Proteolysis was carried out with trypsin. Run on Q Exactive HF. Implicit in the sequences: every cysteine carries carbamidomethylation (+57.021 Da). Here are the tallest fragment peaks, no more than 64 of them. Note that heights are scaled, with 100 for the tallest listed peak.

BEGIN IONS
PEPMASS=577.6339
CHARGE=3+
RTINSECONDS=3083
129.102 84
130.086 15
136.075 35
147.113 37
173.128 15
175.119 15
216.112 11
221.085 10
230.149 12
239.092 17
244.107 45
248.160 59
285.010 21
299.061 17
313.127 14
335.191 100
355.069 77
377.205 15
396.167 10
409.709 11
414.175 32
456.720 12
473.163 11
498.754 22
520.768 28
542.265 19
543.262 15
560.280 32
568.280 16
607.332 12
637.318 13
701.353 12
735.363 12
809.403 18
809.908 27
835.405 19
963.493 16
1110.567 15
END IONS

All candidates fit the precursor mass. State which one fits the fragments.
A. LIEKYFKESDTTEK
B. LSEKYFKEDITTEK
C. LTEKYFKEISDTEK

LSEKYFKEDITTEK, listed as B.

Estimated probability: 98%
Identified fragments:
129.102 y1-H2O
130.086 y1-NH3
136.075 imm. Y
147.113 y1
173.128 a2
377.205 y3
568.280 EKYF internal
637.318 y10^2+
809.403 y13^2+
809.908 y13^2+ 13C
835.405 y7
963.493 y8
1110.567 y9